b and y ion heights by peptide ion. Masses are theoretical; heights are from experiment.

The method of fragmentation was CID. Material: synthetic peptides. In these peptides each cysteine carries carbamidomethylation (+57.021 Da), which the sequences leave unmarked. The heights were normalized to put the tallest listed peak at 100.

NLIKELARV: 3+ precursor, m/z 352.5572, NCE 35
118.086: 1% (y1); 173.116: 1% (y3 2+); 228.134: 15% (b2);
229.658: 4% (y4 2+); 235.160: 4% (b4 2+); 274.187: 46% (y2);
294.179: 1% (y5 2+); 299.682: 1% (b5 2+); 341.218: 73% (b3);
345.224: 12% (y3); 358.227: 3% (y6 2+); 391.742: 1% (b7 2+);
414.769: 100% (y7 2+); 458.309: 4% (y4); 469.313: 1% (b4);
469.793: 1% (b8 2+); 471.311: 11% (y8 2+); 587.351: 3% (y5);
598.356: 1% (b5); 711.440: 1% (b6); 715.446: 1% (y6)

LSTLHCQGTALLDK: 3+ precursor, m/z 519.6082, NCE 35
147.113: 1% (y1); 201.123: 9% (b2); 244.658: 1% (y4 2+);
262.140: 2% (y2); 276.661: 1% (b5 2+); 280.176: 1% (y5 2+);
302.171: 1% (b3); 330.700: 1% (y6 2+); 356.676: 2% (b6 2+);
359.211: 2% (y7 2+); 375.224: 6% (y3); 415.255: 1% (b4);
420.705: 3% (b7 2+); 423.240: 1% (y8 2+); 449.216: 2% (b8 2+);
488.308: 6% (y4); 499.740: 7% (b9 2+); 503.255: 7% (y9 2+);
535.258: 1% (b10 2+); 552.314: 1% (b5); 559.345: 5% (y5);
571.785: 8% (y10 2+); 591.800: 4% (b11 2+); 628.327: 12% (y11 2+);
648.342: 5% (b12 2+); 660.393: 2% (y6); 678.851: 100% (y12 2+);
705.856: 5% (b13 2+); 717.414: 8% (y7); 722.367: 53% (y13 2+);
840.403: 1% (b7); 845.473: 1% (y8); 897.425: 1% (b8);
1005.503: 1% (y9); 1069.510: 1% (b10); 1142.562: 1% (y10);
1182.594: 1% (b11)

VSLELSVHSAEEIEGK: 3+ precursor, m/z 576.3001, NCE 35
187.108: 3% (b2); 204.134: 1% (y2); 223.634: 1% (y4 2+);
288.155: 1% (y5 2+); 300.192: 1% (b3); 333.177: 1% (y3);
352.677: 1% (y6 2+); 388.195: 1% (y7 2+); 429.234: 3% (b4);
431.711: 1% (y8 2+); 433.243: 1% (b8 2+); 446.261: 1% (y4);
476.759: 1% (b9 2+); 500.241: 3% (y9 2+); 512.277: 2% (b10 2+);
542.318: 2% (b5); 549.775: 4% (y10 2+); 593.291: 15% (y11 2+);
629.350: 1% (b6); 641.320: 3% (b12 2+); 649.833: 23% (y12 2+);
697.862: 1% (b13 2+); 704.346: 4% (y6); 714.354: 36% (y13 2+);
728.419: 1% (b7); 762.383: 4% (b14 2+); 770.896: 100% (y14 2+);
775.383: 1% (y7); 790.894: 1% (b15 2+); 862.415: 2% (y8);
865.478: 1% (b8); 952.510: 1% (b9); 999.474: 1% (y9);
1023.547: 1% (b10); 1098.543: 1% (y10); 1152.589: 1% (b11);
1185.575: 1% (y11); 1281.632: 1% (b12)

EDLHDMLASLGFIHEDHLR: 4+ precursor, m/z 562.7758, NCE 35
175.119: 3% (y1); 213.135: 3% (y3 2+); 245.077: 3% (b2);
248.114: 2% (b4 2+); 269.468: 1% (y6 3+); 270.648: 2% (y4 2+);
288.203: 4% (y2); 305.627: 1% (b5 2+); 335.169: 1% (y5 2+);
356.186: 1% (y8 3+); 358.161: 3% (b3); 371.147: 2% (b6 2+);
375.193: 6% (y9 3+); 403.699: 28% (y6 2+); 412.888: 15% (y10 3+);
425.262: 18% (y3); 427.689: 6% (b7 2+); 441.898: 35% (y11 3+);
460.241: 30% (y7 2+); 463.208: 12% (b8 2+); 465.577: 30% (y12 3+);
495.220: 5% (b4); 527.257: 7% (b14 3+); 533.775: 20% (y8 2+);
540.289: 22% (y4); 546.952: 6% (y14 3+); 563.266: 1% (b10 2+);
570.271: 1% (b15 3+); 585.294: 3% (y15 3+); 591.777: 6% (b11 2+);
608.614: 2% (b16 3+); 610.247: 2% (b5); 618.828: 49% (y10 2+);
630.981: 6% (y16 3+); 654.300: 2% (b17 3+); 662.344: 100% (y11 2+);
665.311: 3% (b12 2+); 668.676: 3% (y17 3+); 669.331: 24% (y5);
691.995: 2% (b18 3+); 697.862: 63% (y12 2+); 707.018: 5% (y18 3+);
721.853: 3% (b13 2+); 741.287: 6% (b6); 754.404: 5% (y13 2+);
790.382: 2% (b14 2+); 806.390: 14% (y6); 854.371: 6% (b7);
877.438: 1% (y15 2+); 912.417: 2% (b16 2+); 919.474: 1% (y7);
925.408: 5% (b8); 945.968: 1% (y16 2+); 1012.440: 4% (b9);
1037.489: 1% (b18 2+); 1060.023: 1% (y18 2+); 1066.543: 1% (y8);
1123.564: 1% (y9); 1182.546: 1% (b11); 1236.648: 1% (y10);
1329.614: 1% (b12)

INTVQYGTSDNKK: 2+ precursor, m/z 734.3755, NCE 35
228.134: 7% (b2); 275.208: 2% (y2); 329.182: 18% (b3);
375.193: 2% (y7 2+); 389.251: 21% (y3); 428.250: 6% (b4);
504.278: 12% (y4); 520.754: 8% (y9 2+); 556.309: 9% (b5);
570.288: 11% (y10 2+); 591.310: 15% (y5); 620.812: 73% (y11 2+);
661.323: 7% (b12 2+); 677.833: 29% (y12 2+); 692.357: 19% (y6);
719.372: 19% (b6); 749.379: 72% (y7); 776.394: 6% (b7);
877.441: 9% (b8); 912.442: 100% (y8); 964.473: 5% (b9);
1040.501: 73% (y9); 1079.500: 11% (b10); 1139.569: 23% (y10);
1193.543: 2% (b11); 1240.617: 24% (y11); 1321.638: 8% (b12);
1354.660: 1% (y12)

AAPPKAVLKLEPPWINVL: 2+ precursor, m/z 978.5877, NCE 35
337.187: 1% (b4); 345.213: 1% (y3); 438.787: 1% (b9 2+);
458.297: 1% (y4); 465.282: 1% (b5); 495.329: 1% (b10 2+);
536.319: 1% (b6); 559.850: 1% (b11 2+); 608.377: 2% (b12 2+);
635.388: 4% (b7); 644.377: 1% (y5); 661.398: 1% (y11 2+);
710.932: 1% (y12 2+); 741.429: 3% (y6); 746.450: 1% (y13 2+);
748.472: 6% (b8); 749.943: 4% (b14 2+); 806.485: 14% (b15 2+);
810.498: 1% (y14 2+); 838.482: 80% (y7); 859.024: 1% (y15 2+);
863.506: 13% (b16 2+); 876.567: 4% (b9); 907.551: 100% (y16 2+);
913.040: 50% (b17 2+); 967.525: 2% (y8); 989.651: 5% (b10);
1080.609: 3% (y9); 1118.693: 62% (b11); 1208.704: 6% (y10);
1215.746: 3% (b12); 1312.799: 1% (b13); 1321.788: 6% (y11);
1420.856: 4% (y12); 1491.893: 3% (y13); 1498.878: 2% (b14);
1611.962: 2% (b15); 1619.988: 1% (y14); 1717.041: 2% (y15);
1726.005: 1% (b16); 1814.094: 1% (y16)